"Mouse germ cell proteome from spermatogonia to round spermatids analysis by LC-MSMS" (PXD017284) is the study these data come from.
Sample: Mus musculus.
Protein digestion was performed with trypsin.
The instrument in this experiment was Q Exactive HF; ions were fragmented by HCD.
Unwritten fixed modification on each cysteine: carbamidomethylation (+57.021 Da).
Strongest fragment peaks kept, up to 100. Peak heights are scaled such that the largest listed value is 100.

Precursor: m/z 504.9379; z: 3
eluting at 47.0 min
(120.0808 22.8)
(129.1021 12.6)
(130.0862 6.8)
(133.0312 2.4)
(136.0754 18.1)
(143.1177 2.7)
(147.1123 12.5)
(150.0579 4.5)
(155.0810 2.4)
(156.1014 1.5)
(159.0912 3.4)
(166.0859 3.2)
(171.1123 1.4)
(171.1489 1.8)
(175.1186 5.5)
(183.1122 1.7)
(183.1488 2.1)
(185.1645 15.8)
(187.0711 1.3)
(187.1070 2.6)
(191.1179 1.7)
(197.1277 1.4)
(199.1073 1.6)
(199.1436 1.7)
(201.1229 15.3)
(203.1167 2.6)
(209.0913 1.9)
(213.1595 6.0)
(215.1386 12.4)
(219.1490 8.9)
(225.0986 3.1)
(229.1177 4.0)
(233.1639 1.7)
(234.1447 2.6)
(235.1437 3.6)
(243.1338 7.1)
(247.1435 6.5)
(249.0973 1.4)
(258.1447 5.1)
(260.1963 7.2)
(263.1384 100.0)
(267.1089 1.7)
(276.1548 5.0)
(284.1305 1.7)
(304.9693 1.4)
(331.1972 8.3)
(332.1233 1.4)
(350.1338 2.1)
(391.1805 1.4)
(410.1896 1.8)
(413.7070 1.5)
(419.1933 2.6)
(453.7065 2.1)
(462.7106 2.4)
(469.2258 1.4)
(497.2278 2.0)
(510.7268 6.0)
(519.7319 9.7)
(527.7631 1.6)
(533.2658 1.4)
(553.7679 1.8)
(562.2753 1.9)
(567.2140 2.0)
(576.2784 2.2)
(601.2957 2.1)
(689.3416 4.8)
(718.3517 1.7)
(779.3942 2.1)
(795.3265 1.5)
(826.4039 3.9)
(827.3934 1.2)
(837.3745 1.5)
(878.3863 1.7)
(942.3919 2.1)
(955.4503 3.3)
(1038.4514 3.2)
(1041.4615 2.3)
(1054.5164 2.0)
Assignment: LVVFVEHGQEDLK
Chance of being right: 0.99
Mods: none; Precursor error: -4.3 ppm; Matched intensity: 25%; Bonds covered: 8 of 12; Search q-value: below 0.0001; Precursor neutral mass: 1511.792 Da; Order taken from the database: L1-V2, G8-D11
Identified fragments: imm(F) (120.0808), y1-H2O (129.1021), y1-NH3 (130.0862), y1 (147.1123), a2 (185.1645), b2 (213.1595), y2 (260.1963), y7(2+) (413.7070), y8-H2O(2+) (469.2258), y9(2+) (527.7631), y10(2+) (601.2957), y6 (689.3416), y7 (826.4039), y8 (955.4503), y9 (1054.5164)